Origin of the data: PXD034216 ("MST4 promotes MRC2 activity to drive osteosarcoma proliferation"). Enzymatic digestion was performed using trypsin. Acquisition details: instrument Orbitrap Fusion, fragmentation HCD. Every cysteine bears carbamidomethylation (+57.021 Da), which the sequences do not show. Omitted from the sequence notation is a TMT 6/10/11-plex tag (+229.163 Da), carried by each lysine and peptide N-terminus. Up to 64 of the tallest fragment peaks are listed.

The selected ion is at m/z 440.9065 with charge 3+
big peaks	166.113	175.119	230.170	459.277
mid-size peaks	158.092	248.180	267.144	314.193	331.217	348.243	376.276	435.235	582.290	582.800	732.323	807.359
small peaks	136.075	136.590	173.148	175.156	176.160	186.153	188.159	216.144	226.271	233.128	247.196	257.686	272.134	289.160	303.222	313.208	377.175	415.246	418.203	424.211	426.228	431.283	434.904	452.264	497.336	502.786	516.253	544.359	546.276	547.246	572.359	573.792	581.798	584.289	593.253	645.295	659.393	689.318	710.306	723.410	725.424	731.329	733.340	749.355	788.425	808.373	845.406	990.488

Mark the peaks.
175.119 = y1; 166.113 = y2^2; 267.144 = y4^2; 749.355 = y6; 331.217 = b1; 459.277 = b2; 572.359 = b3; 659.393 = b4; 788.425 = b5; 990.488 = b7; 573.792 = b8^2; 158.092 = y1-17; 313.208 = y2-18; 314.193 = y2-17; 516.253 = y4-17; 645.295 = y5-17; 731.329 = y6-18; 732.323 = y6-17; 845.406 = y7-17; 303.222 = a1; 431.283 = a2; 544.359 = a3; 434.904 = p-18^3; 435.235 = p-17^3; 272.134 = int. DR; 230.170 = intact tag

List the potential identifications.
1. TQISESDRR (0.99)

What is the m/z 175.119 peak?
The peak at m/z 175.119 comes from y1, that is, the last residue (R), charge 1+.

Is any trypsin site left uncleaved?
1, located after R8.

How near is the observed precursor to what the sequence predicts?
The error is -1.5 ppm, given a calculated m/z of 440.9072.

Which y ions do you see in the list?
y1, y2, y4 and y6.